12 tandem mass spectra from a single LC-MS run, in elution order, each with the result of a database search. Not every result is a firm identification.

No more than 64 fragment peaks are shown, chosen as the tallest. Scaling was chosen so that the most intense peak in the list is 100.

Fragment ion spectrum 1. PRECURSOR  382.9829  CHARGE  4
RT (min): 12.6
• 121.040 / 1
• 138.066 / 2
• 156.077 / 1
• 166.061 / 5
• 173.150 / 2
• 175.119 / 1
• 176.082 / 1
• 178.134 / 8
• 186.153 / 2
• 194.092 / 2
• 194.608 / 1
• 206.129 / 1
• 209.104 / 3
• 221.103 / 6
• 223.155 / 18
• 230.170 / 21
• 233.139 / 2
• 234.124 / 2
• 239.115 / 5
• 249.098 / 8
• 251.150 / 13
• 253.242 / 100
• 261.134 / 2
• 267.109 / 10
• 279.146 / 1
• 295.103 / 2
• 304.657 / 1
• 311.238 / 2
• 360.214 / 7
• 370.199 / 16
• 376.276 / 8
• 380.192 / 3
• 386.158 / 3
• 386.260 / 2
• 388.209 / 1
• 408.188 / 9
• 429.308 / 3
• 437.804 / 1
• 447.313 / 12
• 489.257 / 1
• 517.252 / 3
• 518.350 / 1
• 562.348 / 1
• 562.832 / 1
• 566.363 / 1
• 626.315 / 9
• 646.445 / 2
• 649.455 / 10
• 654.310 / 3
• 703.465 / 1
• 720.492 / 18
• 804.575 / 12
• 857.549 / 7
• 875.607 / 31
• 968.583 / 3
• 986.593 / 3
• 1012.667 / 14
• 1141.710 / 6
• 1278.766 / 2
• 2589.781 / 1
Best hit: HIHEHAK(tmt)AK(tmt) - 0.99
Fragment annotation: 194.608 (b3++) | 223.155 (a2) | 230.170 (cleaved tag) | 233.139 (b2-H2O) | 251.150 (b2) | 360.214 (a3) | 370.199 (b3-H2O) | 376.276 (y1) | 380.192 (int IHE) | 388.209 (b3) | 447.313 (y2) | 489.257 (a4) | 517.252 (b4) | 562.348 (y6-H2O++) | 566.363 (int HAK(tmt)) | 626.315 (a5) | 654.310 (b5) | 804.575 (y3) | 875.607 (y4) | 1012.667 (y5) | 1141.710 (y6) | 1278.766 (y7)

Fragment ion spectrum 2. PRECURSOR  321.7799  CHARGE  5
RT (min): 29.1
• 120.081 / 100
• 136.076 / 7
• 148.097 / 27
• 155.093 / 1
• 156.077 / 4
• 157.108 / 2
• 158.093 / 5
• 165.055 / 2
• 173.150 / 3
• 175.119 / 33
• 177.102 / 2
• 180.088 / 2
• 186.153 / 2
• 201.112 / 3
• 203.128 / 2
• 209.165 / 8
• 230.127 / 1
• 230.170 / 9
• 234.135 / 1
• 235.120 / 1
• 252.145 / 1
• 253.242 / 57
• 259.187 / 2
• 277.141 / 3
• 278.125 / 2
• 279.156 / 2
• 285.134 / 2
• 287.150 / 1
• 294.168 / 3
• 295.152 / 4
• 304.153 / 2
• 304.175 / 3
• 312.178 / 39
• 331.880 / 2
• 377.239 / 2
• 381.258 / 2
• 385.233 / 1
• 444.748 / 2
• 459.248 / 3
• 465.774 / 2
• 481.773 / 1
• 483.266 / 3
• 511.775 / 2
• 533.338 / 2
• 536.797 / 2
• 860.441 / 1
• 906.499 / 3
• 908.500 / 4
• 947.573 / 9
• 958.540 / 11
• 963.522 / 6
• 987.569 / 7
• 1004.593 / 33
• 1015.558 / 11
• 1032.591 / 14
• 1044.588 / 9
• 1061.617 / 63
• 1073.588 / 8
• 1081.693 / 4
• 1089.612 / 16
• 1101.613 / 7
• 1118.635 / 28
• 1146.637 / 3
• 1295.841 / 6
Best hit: (tmt)-FRSR(me2)GGGGGGFHR - 0.75; else (tmt)-FR(me2)SRGGGGGGFHR - 0.10
These differ only in where the modification sits.
Fragment annotation for the first candidate: 120.081 (F immonium) | 157.108 (y1-H2O) | 158.093 (y1-NH3) | 175.119 (y1) | 230.127 (y3++) | 230.170 (cleaved tag) | 285.134 (int FH) | 287.150 (y5++) | 294.168 (y2-H2O) | 295.152 (y2-NH3) | 312.178 (y2) | 377.239 (b1) | 459.248 (y3) | 533.338 (b2) | 536.797 (b9-NH3++) | 958.540 (b7-NH3) | 1004.593 (a8) | 1015.558 (b8-NH3) | 1032.591 (b8) | 1061.617 (a9) | 1089.612 (b9) | 1118.635 (a10) | 1146.637 (b10)

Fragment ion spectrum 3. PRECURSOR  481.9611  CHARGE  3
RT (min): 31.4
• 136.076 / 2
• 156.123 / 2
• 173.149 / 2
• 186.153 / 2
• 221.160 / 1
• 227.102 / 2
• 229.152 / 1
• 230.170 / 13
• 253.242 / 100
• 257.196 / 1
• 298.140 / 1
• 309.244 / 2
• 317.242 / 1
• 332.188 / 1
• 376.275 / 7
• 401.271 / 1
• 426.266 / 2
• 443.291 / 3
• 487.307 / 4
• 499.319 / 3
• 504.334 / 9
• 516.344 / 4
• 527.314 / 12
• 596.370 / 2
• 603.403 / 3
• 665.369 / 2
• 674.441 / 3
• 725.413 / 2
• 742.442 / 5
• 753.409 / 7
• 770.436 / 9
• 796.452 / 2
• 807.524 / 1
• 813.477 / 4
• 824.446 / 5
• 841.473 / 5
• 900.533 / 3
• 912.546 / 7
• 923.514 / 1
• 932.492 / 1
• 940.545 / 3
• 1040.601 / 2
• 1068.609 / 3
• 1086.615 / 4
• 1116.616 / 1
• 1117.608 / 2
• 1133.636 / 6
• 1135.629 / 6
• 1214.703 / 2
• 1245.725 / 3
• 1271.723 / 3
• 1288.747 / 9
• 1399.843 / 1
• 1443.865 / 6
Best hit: (tmt)-GRTPEAVQK(tmt) - 0.99
Fragment annotation: 230.170 (cleaved tag) | 298.140 (int PEA) | 376.275 (y1) | 426.266 (b2-NH3) | 443.291 (b2) | 487.307 (y2-NH3) | 504.334 (y2) | 516.344 (a3) | 527.314 (b3-NH3) | 603.403 (y3) | 674.441 (y4) | 742.442 (a5) | 753.409 (b5-NH3) | 770.436 (b5) | 813.477 (a6) | 824.446 (b6-NH3) | 841.473 (b6) | 900.533 (y6) | 912.546 (a7) | 923.514 (b7-NH3) | 940.545 (b7) | 1040.601 (a8) | 1068.609 (b8) | 1443.865 (precursor)

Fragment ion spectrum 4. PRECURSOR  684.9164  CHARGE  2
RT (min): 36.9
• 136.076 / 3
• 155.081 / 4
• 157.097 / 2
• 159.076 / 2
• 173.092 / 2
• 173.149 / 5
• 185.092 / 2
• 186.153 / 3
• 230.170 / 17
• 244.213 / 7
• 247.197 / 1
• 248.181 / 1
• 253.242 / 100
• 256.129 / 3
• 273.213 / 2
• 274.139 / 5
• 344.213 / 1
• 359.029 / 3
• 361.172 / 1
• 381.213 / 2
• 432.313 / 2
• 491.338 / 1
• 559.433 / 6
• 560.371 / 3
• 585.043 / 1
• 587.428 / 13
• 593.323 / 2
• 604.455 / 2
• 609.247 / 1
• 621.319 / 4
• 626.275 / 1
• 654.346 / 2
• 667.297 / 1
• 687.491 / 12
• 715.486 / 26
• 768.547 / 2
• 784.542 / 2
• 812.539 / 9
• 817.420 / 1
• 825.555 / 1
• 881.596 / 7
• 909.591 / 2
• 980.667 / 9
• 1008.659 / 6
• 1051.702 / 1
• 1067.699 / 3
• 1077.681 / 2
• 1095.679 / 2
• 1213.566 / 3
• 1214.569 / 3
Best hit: (tmt)-K(tmt)QPPVSPGT - 0.99
Fragment annotation: 159.076 (y2-H2O) | 230.170 (cleaved tag) | 256.129 (y3-H2O) | 274.139 (y3) | 361.172 (y4) | 381.213 (int PPVS) | 559.433 (a1) | 587.428 (b1) | 654.346 (y7) | 687.491 (a2) | 715.486 (b2) | 784.542 (a3) | 812.539 (b3) | 881.596 (a4) | 909.591 (b4) | 980.667 (a5) | 1008.659 (b5) | 1077.681 (b6-H2O)

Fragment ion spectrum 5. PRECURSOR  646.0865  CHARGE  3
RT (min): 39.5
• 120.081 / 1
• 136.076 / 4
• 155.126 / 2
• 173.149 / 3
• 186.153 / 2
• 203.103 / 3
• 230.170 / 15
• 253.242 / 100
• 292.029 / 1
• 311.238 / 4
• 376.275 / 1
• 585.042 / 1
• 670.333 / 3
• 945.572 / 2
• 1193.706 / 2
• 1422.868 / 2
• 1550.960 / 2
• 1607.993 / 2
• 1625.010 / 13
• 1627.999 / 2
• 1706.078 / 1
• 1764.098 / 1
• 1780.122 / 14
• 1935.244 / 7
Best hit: (tmt)-K(tmt)TQEISK(tmt)GK(tmt) at M+1 - 0.70
Fragment annotation: 230.170 (cleaved tag) | 376.275 (y1) | 945.572 (b4) | 1935.244 (precursor)

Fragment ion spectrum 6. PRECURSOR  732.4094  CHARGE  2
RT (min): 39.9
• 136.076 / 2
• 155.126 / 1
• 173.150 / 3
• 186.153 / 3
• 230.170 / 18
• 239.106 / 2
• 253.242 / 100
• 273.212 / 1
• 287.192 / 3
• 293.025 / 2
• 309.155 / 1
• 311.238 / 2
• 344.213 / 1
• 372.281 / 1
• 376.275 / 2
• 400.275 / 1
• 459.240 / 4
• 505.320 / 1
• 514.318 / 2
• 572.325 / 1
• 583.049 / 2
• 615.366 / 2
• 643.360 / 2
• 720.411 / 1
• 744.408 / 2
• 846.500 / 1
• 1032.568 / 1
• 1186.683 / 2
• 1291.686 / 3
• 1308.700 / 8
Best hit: (tmt)-GLNTETNEK(tmt) - 0.90
Fragment annotation: 230.170 (cleaved tag) | 287.192 (b1) | 372.281 (a2) | 376.275 (y1) | 400.275 (b2) | 505.320 (y2) | 514.318 (b3) | 615.366 (b4) | 720.411 (y4) | 744.408 (b5)

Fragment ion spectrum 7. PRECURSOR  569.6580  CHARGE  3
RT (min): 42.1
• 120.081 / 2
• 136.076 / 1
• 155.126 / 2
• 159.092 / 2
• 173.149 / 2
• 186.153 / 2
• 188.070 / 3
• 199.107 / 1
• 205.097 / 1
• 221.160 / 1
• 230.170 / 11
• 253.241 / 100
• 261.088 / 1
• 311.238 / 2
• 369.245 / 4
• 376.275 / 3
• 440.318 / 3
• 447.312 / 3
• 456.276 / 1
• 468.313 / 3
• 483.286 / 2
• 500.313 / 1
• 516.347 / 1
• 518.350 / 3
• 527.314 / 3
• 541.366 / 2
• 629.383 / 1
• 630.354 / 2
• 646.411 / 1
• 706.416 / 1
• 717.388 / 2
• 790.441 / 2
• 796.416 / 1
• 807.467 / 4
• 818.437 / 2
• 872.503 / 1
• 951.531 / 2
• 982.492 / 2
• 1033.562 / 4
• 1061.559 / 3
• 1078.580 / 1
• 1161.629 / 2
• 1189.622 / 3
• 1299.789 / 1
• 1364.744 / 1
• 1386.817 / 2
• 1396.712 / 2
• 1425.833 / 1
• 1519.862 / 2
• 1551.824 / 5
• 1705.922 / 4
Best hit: (tmt)-NRFSTPEQAAK(tmt) - 0.90
Fragment annotation: 120.081 (F immonium) | 230.170 (cleaved tag) | 376.275 (y1) | 447.312 (y2) | 483.286 (b2-NH3) | 500.313 (b2) | 518.350 (y3) | 630.354 (b3-NH3) | 646.411 (y4) | 717.388 (b4-NH3) | 818.437 (b5-NH3) | 872.503 (y6) | 1033.562 (a7) | 1061.559 (b7) | 1189.622 (b8)

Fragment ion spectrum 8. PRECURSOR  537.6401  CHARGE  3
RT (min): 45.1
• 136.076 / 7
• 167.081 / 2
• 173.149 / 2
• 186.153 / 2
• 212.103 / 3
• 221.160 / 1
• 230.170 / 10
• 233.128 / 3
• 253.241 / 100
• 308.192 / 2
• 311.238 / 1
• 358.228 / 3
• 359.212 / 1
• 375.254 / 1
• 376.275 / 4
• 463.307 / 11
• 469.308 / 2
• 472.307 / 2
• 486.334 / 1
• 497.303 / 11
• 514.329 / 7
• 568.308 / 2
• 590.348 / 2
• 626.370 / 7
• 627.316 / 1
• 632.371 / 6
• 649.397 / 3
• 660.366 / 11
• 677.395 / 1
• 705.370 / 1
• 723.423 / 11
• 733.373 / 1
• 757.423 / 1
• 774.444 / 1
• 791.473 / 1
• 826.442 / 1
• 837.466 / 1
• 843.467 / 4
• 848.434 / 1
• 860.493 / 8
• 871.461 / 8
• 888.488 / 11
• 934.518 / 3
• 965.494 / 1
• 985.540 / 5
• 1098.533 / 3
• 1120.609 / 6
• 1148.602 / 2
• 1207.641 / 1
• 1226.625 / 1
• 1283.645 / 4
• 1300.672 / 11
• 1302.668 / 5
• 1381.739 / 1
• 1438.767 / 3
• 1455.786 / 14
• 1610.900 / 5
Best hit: (tmt)-QRYPNPYSK(tmt) - 0.99
Fragment annotation: 136.076 (Y immonium) | 230.170 (cleaved tag) | 358.228 (b1) | 376.275 (y1) | 463.307 (y2) | 486.334 (a2) | 497.303 (b2-NH3) | 514.329 (b2) | 626.370 (y3) | 649.397 (a3) | 660.366 (b3-NH3) | 677.395 (b3) | 723.423 (y4) | 757.423 (b4-NH3) | 774.444 (b4) | 837.466 (y5) | 860.493 (a5) | 871.461 (b5-NH3) | 888.488 (b5) | 934.518 (y6) | 985.540 (b6) | 1120.609 (a7) | 1148.602 (b7) | 1610.900 (precursor)

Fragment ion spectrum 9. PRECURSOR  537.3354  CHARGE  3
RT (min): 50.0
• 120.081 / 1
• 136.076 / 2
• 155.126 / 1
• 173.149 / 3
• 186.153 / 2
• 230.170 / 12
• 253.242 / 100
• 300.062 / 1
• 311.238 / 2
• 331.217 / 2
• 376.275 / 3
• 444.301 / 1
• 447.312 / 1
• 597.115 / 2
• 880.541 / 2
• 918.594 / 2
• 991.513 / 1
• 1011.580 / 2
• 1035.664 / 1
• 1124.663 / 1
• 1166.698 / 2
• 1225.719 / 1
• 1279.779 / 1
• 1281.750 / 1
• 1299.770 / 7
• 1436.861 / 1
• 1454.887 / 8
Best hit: (tmt)-TIMSGSK(tmt)AK(tmt) - 0.90
Fragment annotation: 230.170 (cleaved tag) | 331.217 (b1) | 376.275 (y1) | 444.301 (b2) | 447.312 (y2) | 1035.664 (y6) | 1166.698 (y7) | 1279.779 (y8)

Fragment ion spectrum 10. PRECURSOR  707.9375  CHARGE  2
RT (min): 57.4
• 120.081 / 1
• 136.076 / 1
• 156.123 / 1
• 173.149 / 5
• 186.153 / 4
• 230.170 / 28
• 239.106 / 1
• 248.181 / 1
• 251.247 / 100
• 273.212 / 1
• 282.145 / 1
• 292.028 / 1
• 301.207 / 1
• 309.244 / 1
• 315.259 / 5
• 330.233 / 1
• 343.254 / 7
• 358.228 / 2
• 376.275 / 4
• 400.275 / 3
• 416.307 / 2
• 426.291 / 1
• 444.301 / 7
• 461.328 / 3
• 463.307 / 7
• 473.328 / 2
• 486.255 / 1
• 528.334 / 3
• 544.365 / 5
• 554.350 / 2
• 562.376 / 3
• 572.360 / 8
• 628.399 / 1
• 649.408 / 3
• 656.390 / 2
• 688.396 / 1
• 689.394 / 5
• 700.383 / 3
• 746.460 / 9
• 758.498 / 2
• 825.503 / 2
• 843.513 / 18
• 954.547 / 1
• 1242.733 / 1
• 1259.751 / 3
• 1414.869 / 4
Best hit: (tmt)-QLGQ(deam)PVVSK(tmt) - 0.75; else (tmt)-QLGQPVVSK(tmt) at M+1 - 0.10
Deamidation and a 13C precursor both add about 1 Da.
Fragment annotation for the first candidate: 230.170 (cleaved tag) | 330.233 (a1) | 358.228 (b1) | 376.275 (y1) | 463.307 (y2) | 528.334 (b3) | 544.365 (y3-H2O) | 562.376 (y3) | 758.498 (y5) | 1414.869 (precursor)

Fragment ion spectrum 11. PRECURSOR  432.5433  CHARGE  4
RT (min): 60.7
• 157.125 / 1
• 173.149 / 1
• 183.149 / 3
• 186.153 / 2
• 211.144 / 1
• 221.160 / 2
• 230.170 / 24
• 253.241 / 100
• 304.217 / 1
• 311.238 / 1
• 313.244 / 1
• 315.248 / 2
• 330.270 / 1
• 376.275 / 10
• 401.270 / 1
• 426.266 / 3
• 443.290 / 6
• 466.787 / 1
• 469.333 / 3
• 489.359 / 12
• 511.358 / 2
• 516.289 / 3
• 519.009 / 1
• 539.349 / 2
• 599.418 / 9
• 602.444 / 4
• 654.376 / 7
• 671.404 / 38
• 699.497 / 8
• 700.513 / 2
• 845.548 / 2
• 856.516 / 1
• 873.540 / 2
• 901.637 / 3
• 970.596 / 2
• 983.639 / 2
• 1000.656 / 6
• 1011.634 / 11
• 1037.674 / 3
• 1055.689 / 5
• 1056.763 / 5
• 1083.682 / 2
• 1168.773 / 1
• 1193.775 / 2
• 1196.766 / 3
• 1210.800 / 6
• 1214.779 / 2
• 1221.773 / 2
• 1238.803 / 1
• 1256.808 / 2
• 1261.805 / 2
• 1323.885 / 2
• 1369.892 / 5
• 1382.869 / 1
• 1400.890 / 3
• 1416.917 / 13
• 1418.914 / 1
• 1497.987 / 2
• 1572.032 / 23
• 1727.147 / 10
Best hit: (tmt)-GRIDK(tmt)PILK(tmt) - 0.99
Fragment annotation: 230.170 (cleaved tag) | 376.275 (y1) | 426.266 (b2-NH3) | 443.290 (b2) | 489.359 (y2) | 539.349 (b3-NH3) | 602.444 (y3) | 654.376 (b4-NH3) | 671.404 (b4) | 699.497 (y4) | 1011.634 (b5-NH3) | 1056.763 (y5) | 1210.800 (a7) | 1221.773 (b7-NH3) | 1238.803 (b7) | 1727.147 (precursor)

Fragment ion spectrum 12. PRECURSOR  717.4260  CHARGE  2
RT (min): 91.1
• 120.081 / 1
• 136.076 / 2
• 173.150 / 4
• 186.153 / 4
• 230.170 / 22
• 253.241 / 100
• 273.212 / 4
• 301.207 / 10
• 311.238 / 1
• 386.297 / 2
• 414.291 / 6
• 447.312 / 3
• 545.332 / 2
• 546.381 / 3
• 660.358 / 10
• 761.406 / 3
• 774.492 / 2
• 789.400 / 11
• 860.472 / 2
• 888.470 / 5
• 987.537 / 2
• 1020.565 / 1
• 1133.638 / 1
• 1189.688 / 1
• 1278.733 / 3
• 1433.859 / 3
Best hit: (tmt)-ALMDEVVK(tmt)A - 0.99
Fragment annotation: 230.170 (cleaved tag) | 273.212 (a1) | 301.207 (b1) | 386.297 (a2) | 414.291 (b2) | 447.312 (y2) | 545.332 (b3) | 546.381 (y3) | 660.358 (b4) | 761.406 (a5) | 774.492 (y5) | 789.400 (b5) | 860.472 (a6) | 888.470 (b6) | 987.537 (b7) | 1020.565 (y7) | 1133.638 (y8)

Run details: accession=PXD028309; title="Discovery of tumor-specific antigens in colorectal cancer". The sample is from Homo sapiens. The study searches for MHC class I-presented tumor-specific antigens in colorectal cancer using a proteogenomic approach with personalized RNA-seq databases. Immunopeptidomes were profiled from colorectal cancer cell lines (four TMT-multiplexed technical replicates per line) and from patient tumors with matched normal adjacent tissue multiplexed in one run per patient. CHAPS lysis, W6/32 anti-HLA class I immunoprecipitation of MHC I peptides, TMT labeling (TMT6plex cell lines, TMT10plex tissues), C18 desalting; nanoLC C18 106-min gradient, Orbitrap Exploris 480 positive mode DDA top20. Recorded for this sample: material: colon tissue (tumor and matched normal adjacent tissue); clinical group: colorectal cancer patient; extract: MHC class I immunoprecipitation (W6/32); tmt channels: normal adjacent tissue (126) and tumor (127N). Digestion enzyme: trypsin. Which instrument? Orbitrap Exploris 480.